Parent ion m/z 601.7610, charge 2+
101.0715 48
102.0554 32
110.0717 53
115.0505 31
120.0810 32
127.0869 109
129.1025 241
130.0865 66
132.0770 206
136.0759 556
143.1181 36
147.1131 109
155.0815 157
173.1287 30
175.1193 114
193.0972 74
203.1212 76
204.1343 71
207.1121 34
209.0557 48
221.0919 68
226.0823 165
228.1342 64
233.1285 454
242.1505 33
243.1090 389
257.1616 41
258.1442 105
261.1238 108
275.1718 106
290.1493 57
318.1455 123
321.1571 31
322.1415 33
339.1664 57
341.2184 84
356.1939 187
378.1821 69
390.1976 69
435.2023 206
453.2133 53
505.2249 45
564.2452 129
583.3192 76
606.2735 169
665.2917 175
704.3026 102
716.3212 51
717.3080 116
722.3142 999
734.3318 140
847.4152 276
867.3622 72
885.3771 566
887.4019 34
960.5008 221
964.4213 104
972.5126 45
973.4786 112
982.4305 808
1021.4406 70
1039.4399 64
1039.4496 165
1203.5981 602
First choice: YGPYGTEGC(+71.04)GK
Assignment confidence: 0.55
Annotated peaks:
ion	m/z
immonium E	102.0554
int. GP-CO	127.0869
y1-H2O	129.1025
y1-NH3	130.0865
immonium Y	136.0759
y1	147.1131
int. GP	155.0815
a2	193.0972
y2	204.1343
b2	221.0919
int. PY-CO	233.1285
int. PY	261.1238
a3	290.1493
b3	318.1455
int. YGT	322.1415
y3	378.1821
y4	435.2023
y5	564.2452
y6	665.2917
y7-H2O	704.3026
y7	722.3142
y8-H2O	867.3622
y8	885.3771
y9-H2O	964.4213
y9	982.4305
y10-H2O	1021.4406
y10	1039.4496

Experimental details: The biological source of the sample is Trypanosoma brucei. Conditions of this sample: material: cells; time: bloodstream form. The peptides come from proteins digested with trypsin. Recorded on Q Exactive. Note that fragments of known charge are reported as if singly charged.